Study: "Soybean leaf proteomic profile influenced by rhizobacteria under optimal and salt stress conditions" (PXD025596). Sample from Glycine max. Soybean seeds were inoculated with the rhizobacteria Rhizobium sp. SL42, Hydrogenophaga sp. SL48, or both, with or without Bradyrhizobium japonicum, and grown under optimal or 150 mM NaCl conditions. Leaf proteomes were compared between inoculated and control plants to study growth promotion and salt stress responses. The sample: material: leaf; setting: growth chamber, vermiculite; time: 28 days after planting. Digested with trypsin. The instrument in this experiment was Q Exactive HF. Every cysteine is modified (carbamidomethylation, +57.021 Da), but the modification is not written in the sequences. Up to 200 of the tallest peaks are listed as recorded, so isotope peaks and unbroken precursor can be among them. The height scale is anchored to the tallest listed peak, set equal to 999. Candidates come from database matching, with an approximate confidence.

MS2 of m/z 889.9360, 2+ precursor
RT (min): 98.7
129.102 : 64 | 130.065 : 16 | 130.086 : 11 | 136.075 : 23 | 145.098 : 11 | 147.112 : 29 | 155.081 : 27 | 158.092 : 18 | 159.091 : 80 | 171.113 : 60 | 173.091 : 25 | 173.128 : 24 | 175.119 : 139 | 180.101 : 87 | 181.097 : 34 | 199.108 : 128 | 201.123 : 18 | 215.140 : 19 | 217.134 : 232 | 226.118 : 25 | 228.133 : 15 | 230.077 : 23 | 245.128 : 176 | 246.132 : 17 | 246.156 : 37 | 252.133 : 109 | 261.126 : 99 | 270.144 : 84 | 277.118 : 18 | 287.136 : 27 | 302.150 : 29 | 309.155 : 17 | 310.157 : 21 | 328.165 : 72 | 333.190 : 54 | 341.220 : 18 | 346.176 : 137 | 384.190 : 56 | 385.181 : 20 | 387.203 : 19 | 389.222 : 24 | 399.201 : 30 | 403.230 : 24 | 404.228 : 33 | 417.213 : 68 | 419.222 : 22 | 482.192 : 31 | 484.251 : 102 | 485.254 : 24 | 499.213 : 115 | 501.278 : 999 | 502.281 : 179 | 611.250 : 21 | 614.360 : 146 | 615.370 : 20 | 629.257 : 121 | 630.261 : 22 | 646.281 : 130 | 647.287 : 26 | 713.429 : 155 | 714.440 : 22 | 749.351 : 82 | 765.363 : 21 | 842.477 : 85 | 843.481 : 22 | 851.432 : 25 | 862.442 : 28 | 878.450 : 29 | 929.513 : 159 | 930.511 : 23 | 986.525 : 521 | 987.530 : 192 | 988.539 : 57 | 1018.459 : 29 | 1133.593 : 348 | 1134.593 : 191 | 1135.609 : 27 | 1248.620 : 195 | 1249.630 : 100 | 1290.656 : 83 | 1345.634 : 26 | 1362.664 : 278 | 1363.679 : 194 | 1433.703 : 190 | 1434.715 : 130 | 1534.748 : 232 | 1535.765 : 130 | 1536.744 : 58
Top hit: FPTANDFGSEVIPASAR - confident, 99%
Modifications: none; Mass error: -3.4 ppm; Cleavages seen: 14 of 16; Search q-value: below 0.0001; Residues whose order the peaks leave open: F1-P2, G8-S9
Peak assignments:
145.10,TA-28 internal
155.08,TA-18 internal
158.09,y1-17
171.11,PT-28 internal
173.09,TA internal
175.12,y1
181.10,PT-18 internal
199.11,PT internal
217.13,a2
230.08,ND internal
245.13,b2
246.13,b2 13C
246.16,y2
252.13,PTA-18 internal
270.14,PTA internal
287.14,TAN internal
328.17,b3-18
333.19,y3
346.18,b3
384.19,PTAN internal
399.20,b4-18
404.23,y4
417.21,b4
484.25,y5-17
485.25,y5-17 13C
499.21,PTAND internal
501.28,y5
502.28,y5 13C
614.36,y6
629.26,b6-17
630.26,b6-17 13C
646.28,b6
647.29,b6 13C
713.43,y7
842.48,y8
843.48,y8 13C
986.53,y10
987.53,y10 13C
988.54,y10 13C2
1133.59,y11
1134.59,y11 13C
1248.62,y12
1249.63,y12 13C
1345.63,y13-17
1362.66,y13
1363.68,y13 13C
1433.70,y14
1434.72,y14 13C
1534.75,y15